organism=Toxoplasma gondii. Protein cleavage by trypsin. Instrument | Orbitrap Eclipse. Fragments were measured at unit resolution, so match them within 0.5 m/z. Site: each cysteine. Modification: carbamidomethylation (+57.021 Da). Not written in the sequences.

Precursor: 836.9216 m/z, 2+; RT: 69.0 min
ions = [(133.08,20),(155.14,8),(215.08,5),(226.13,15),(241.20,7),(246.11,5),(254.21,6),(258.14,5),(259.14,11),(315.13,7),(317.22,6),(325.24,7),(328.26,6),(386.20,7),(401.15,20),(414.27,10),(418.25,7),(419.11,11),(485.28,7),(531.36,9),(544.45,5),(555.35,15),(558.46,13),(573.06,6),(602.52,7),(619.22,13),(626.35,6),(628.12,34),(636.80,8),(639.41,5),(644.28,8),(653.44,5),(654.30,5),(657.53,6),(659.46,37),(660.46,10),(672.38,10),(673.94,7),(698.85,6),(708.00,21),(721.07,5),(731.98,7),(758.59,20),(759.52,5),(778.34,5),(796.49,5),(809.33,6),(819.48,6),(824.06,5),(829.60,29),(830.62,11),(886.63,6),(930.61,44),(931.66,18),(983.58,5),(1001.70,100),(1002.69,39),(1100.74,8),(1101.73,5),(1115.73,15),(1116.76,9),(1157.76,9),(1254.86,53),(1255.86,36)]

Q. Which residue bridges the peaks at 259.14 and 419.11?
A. Spacing 159.97 -> cysteine (C) with carbamidomethylation, residue mass 160.03.

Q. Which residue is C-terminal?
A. R (arginine).

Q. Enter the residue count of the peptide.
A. 17 residues in total.

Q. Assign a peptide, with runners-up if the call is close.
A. EECPGVATAVGALTAAR
Estimated confidence: secure
Alternative assignments: none

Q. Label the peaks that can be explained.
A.
b2-18 241.20
y2 246.11
b2 259.14
y3 317.22
b3-18 401.15
y4 418.25
b3 419.11
y5 531.36
b5-18 555.35
y6 602.52
y14(2+) 628.12
a6 644.28
y7 659.46
y7 M+1 660.46
b6 672.38
y15(2+) 708.00
y8 758.59
y8 M+1 759.52
y9 829.60
y9 M+1 830.62
y10 930.61
y10 M+1 931.66
y11-18 983.58
y11 1001.70
y11 M+1 1002.69
y12 1100.74
y12 M+1 1101.73
y13 1157.76
y14 1254.86
y14 M+1 1255.86

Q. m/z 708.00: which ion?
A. That's y15(2+) at m/z 708.00, in other words the last 15 residues (CPGVATAVGALTAAR), charge 2+.

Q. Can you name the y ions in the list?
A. y2, y3, y4, y5, y6, y7, y8, y9, y10, y11, y12, y13, y14 and y15.

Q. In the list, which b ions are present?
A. b2, b3 and b6.

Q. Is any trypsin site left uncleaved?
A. It has none.